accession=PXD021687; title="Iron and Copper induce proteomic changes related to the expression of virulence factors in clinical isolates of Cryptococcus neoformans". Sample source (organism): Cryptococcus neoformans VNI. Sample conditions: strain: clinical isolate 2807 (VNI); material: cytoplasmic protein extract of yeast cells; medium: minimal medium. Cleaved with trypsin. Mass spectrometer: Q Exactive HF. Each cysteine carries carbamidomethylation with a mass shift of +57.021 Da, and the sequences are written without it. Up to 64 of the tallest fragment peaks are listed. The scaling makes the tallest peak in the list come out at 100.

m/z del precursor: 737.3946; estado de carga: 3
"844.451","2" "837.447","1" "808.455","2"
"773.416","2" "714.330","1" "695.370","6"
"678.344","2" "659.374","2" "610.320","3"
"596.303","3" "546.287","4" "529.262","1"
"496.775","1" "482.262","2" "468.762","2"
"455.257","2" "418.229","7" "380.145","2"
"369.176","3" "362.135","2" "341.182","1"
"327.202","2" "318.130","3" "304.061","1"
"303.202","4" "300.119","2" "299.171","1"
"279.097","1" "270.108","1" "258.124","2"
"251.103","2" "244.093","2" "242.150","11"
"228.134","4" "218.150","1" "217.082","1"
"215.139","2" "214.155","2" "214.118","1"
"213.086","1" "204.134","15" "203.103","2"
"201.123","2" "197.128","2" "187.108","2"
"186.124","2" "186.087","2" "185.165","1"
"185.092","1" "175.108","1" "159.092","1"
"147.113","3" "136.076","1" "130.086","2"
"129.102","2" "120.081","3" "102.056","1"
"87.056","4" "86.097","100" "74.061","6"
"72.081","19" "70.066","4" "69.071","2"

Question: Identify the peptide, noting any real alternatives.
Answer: AGIPDGVINVITTDANLQDVGK
Estimated confidence: 99%

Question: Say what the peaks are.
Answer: immonium P 70.07 | immonium V 72.08 | y1^2+ 74.06 | immonium L/I 86.10 | immonium N 87.06 | y1-H2O 129.10 | y1-NH3 130.09 | y1 147.11 | TT-CO internal 175.11 | PD-CO internal 185.09 | AN internal 186.09 | y2-H2O 186.12 | y2-NH3 187.11 | IT-H2O internal 197.13 | TT internal 203.10 | y2 204.13 | PD internal 213.09 | NV internal 214.12 | a3 214.16 | IT internal 215.14 | TD internal 217.08 | IN internal 228.13 | b3 242.15 | QD internal 244.09 | PDG internal 270.11 | ANL internal 299.17 | TTD-H2O internal 300.12 | y3 303.20 | TTD internal 318.13 | VIN internal 327.20 | PDGV internal 369.18 | y4 418.23 | PDGVI internal 482.26 | y5-NH3 529.26 | y5 546.29 | PDGVIN internal 596.30 | b7 610.32 | y6 659.37 | y7 773.42 | b9 837.45 | y8 844.45

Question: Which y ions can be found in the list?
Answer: y1, y2, y3, y4, y5, y6, y7 and y8.

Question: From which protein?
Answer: succinate-semialdehyde dehydrogenase [NAD(P)(+)] (CNAG_01027, J9VTS1), residues 271 to 292.

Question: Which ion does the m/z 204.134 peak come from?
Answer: The annotation at m/z 204.134 is y2, which stands for the last 2 residues (GK), charge 1+.

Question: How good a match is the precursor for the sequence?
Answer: Error in ppm: +1.3 (calculated m/z 737.3936).